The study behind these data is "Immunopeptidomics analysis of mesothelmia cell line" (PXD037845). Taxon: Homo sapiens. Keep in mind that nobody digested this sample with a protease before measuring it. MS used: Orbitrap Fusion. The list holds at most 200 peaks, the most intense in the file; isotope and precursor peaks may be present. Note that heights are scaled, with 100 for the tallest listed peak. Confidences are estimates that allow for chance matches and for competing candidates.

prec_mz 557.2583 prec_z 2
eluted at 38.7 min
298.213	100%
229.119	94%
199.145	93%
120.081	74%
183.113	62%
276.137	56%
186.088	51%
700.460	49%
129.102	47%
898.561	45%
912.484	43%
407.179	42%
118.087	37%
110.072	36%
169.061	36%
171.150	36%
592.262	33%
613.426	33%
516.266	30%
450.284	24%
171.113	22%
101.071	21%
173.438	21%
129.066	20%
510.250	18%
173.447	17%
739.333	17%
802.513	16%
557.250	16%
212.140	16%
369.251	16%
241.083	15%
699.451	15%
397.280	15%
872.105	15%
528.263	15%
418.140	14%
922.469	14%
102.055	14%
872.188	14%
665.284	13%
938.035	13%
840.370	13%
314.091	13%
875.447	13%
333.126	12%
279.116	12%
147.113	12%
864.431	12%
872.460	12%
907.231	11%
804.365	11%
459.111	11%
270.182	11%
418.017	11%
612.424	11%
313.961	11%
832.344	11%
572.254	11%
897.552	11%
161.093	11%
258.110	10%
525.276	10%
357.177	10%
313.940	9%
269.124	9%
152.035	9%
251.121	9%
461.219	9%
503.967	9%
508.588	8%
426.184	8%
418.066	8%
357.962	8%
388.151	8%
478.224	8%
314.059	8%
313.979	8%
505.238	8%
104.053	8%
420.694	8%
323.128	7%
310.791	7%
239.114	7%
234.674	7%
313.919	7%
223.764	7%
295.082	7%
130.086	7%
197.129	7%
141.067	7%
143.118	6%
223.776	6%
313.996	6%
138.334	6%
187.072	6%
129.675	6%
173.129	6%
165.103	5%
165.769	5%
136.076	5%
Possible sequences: {"GQM[Oxidation]KMFQEV": "probable"}
Modified residues: oxidation on M3 | Molecular formula: C47H76N12O15S2 | Monoisotopic mass: 1112.4995 Da | Explained intensity: 26% | Cleavages seen: 6 of 8 | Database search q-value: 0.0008 | Protein match: Interleukin-6 receptor subunit beta (IL6ST, P40189) | Taxon: Homo sapiens | Observed mass: 1112.502 Da | Stretches of unproven order: G1-Q2, Q7-E8
Assigned peaks:
118.087	y1+
186.088	b2+
333.126	b3+
461.219	b4+
592.262	b5+
739.333	b6+
229.119	y2-H2O+
357.177	y3-H2O+
505.238	y4-NH3+
864.431	y7-CH4SO+
169.061	b2-NH3+
269.124	b3-CH4SO+
528.263	b5-CH4SO+
407.179	internal M[Oxidation]KM
101.071	Q immonium
102.055	E immonium
104.053	M immonium
120.081	F immonium